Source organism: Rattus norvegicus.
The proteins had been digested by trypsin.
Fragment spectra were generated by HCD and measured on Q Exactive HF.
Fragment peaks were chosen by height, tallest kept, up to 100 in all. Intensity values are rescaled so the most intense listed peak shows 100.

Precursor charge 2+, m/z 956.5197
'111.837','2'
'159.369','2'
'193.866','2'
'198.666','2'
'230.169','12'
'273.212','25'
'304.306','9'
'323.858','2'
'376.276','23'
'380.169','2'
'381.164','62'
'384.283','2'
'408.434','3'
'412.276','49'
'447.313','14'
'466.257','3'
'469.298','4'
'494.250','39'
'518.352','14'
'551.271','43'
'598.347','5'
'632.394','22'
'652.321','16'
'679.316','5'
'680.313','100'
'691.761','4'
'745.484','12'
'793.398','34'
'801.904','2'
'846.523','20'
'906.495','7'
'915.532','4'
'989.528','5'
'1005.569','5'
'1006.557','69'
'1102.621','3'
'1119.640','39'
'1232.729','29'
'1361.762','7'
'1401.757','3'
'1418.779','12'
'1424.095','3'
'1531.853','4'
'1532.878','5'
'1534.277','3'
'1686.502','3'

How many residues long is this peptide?
It contains 13 residues.

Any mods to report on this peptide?
Yes. Modification entry: a TMT 6/10/11-plex tag on the N-terminus, trioxidation on C1, carbamidomethylation on C7 and a TMT 6/10/11-plex tag on K13.

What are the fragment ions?
m/z 376.28: y1 +K(tmt)
m/z 447.31: y2 +A
m/z 518.35: y3 +A
m/z 632.39: y4 +N
m/z 745.48: y5 +L
m/z 846.52: y6 +T
m/z 1006.56: y7 +C(cam)
m/z 1119.64: y8 +I
m/z 1232.73: y9 +L
m/z 1361.76: y10 +E
m/z 1418.78: y11 +G
m/z 381.16: b1 +(tmt)-C(triox)
m/z 494.25: b2 +L
m/z 551.27: b3 +G
m/z 680.31: b4 +E
m/z 793.40: b5 +L
m/z 989.53: y7-NH3
m/z 1102.62: y8-NH3
m/z 1401.76: y11-NH3
m/z 466.26: a2
m/z 652.32: a4
m/z 230.17: cleaved tag

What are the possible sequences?
1. (tmt)-C(triox)LGELIC(cam)TLNAAK(tmt)	90%

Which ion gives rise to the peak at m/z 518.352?
What appears at m/z 518.352 is y3, namely the last 3 residues (AAK), charge 1+.

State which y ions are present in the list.
y1, y2, y3, y4, y5, y6, y7, y8, y9, y10 and y11.